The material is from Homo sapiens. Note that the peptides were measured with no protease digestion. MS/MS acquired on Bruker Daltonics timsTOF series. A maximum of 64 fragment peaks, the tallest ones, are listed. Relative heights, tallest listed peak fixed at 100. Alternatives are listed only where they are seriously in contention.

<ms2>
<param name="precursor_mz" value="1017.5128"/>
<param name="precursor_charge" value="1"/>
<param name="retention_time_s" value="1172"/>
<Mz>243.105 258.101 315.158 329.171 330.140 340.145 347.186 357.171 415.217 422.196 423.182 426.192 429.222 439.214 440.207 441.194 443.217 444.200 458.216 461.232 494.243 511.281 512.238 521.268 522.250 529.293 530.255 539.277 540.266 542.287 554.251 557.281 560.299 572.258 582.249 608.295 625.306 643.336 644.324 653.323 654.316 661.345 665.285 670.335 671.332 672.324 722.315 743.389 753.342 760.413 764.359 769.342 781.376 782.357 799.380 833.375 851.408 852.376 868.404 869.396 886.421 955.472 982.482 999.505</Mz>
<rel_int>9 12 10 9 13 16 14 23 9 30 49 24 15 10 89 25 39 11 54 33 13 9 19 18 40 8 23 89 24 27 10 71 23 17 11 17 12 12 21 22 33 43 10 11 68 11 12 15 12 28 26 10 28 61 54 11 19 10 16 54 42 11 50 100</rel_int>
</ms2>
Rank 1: QEVTVNQSL
Confidence: 99%
Not ruled out: none close
Chemical formula: C42H72N12O17
Calculated monoisotopic mass: 1016.5138 Da
Precursor mass error: -8.2 ppm
Share of listed intensity explained: 70%
Cleavages seen: 7 of 8
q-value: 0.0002
Observed mass: 1016.506 Da
Assigned peaks: 347.186 y3, 461.232 y4, 560.299 y5, 661.345 y6, 760.413 y7, 258.101 b2, 357.171 b3, 458.216 b4, 557.281 b5, 671.332 b6, 799.380 b7, 886.421 b8, 443.217 y4-H2O, 444.200 y4-NH3, 542.287 y5-H2O, 643.336 y6-H2O, 644.324 y6-NH3, 743.389 y7-NH3, 440.207 b4-H2O, 441.194 b4-NH3, 539.277 b5-H2O, 540.266 b5-NH3, 653.323 b6-H2O, 654.316 b6-NH3, 781.376 b7-H2O, 782.357 b7-NH3, 868.404 b8-H2O, 869.396 b8-NH3, 329.171 a3, 529.293 a5, 999.505 parent-H2O, 243.105 internal NQ, 315.158 internal TVN, 330.140 internal NQS, 429.222 internal EVTV, 672.324 b6 M+1